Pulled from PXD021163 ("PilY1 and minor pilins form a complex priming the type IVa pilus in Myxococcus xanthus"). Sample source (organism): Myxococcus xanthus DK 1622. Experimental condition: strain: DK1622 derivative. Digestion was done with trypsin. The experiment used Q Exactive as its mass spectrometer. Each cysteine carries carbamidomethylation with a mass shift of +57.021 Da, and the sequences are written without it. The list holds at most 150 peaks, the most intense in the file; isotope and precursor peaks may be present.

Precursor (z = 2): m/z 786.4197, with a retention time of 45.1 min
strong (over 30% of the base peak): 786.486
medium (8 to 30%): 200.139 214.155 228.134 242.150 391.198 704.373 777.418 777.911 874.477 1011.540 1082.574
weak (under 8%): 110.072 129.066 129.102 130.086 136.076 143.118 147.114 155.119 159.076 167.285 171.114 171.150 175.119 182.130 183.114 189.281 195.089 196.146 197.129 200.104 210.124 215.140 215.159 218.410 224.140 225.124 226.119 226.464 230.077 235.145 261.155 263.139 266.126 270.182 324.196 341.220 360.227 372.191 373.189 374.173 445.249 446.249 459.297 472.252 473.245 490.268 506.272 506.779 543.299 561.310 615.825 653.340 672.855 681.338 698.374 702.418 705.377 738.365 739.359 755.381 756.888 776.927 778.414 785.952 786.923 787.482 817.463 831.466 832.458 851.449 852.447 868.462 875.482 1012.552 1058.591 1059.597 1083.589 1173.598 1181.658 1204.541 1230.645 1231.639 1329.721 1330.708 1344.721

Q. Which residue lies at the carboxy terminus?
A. R = arginine.

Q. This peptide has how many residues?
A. It contains 14 residues.

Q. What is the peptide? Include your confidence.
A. QVYVAHGIPTPAYR
ID confidence: 99%

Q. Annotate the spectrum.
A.
- 704.373: y6
- 874.477: y8
- 1082.574: y10
- 1011.540: y9
- 777.911: prec-NH3++
- 200.139: a2
- 777.418: prec-H2O++
- 228.134: b2
- 391.198: b3
- 506.272: y4
- 136.076: Imm-Y
- 175.119: y1
- 875.482: y8 isotope
- 110.072: Imm-H
- 778.414: prec-NH3++ isotope
- 672.855: y12++
- 817.463: y7
- 473.245: b4-NH3
- 1181.658: y11
- 373.189: b3-H2O
- 1344.721: y12
- 738.365: b7-NH3
- 705.377: y6 isotope
- 851.449: b8-NH3
- 235.145: internal VY-CO
- 681.338: b6-NH3
- 210.124: b2-H2O
- 472.252: b4-H2O
- 868.462: b8
- 490.268: b4
- 755.381: b7
- 171.114: internal VA
- 374.173: b3-NH3
- 543.299: b5-H2O
- 263.139: internal VY
- 266.126: internal AHG
- 698.374: b6
- 143.118: internal VA-CO
- 195.089: internal HG
- 852.447: b8-NH3 isotope
- 561.310: b5

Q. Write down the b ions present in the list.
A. b2, b3, b4, b5, b6, b7 and b8.

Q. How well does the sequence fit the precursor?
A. Compared with the calculated m/z (786.4201), the error amounts to -0.5 ppm.

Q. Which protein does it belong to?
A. D-alanine--D-alanine ligase (ddl, Q1D0T3), residues 115 to 128.